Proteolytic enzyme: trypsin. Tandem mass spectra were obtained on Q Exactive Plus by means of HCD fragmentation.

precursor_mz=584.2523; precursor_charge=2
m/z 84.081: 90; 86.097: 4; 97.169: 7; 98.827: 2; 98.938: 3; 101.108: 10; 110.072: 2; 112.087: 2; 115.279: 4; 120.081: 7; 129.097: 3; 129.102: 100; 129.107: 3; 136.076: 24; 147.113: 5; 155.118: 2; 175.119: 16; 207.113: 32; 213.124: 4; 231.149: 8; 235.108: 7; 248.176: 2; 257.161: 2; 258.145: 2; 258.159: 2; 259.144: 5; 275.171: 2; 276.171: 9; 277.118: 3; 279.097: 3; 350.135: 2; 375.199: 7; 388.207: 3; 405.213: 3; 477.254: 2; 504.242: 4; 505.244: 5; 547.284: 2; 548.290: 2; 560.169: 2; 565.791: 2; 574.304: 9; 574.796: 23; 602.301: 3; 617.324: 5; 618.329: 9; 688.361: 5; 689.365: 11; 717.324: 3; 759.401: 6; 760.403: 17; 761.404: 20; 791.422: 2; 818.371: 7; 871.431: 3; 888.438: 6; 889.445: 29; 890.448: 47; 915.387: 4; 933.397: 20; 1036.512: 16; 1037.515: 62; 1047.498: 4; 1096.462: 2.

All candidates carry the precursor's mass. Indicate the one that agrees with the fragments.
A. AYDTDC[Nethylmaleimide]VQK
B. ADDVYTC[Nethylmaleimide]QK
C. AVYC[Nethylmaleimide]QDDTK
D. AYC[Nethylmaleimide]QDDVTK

A, AYDTDC[Nethylmaleimide]VQK. Matches (b and y ions) = 9 for A, 3 for B, 2 for C and 4 for D.

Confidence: 99%
Peaks accounted for: 129.102 [y1-H2O], 84.081 [imm K-NH3], 207.113 [a2], 136.076 [imm Y], 933.397 [y7], 101.108 [imm K], 235.108 [b2], 818.371 [y6], 147.113 [y1], 915.387 [y7-H2O], 602.301 [y4], 717.324 [y5], 1096.462 [y8], 258.145 [y2-NH3], 350.135 [b3], 275.171 [y2], 257.161 [y2-H2O]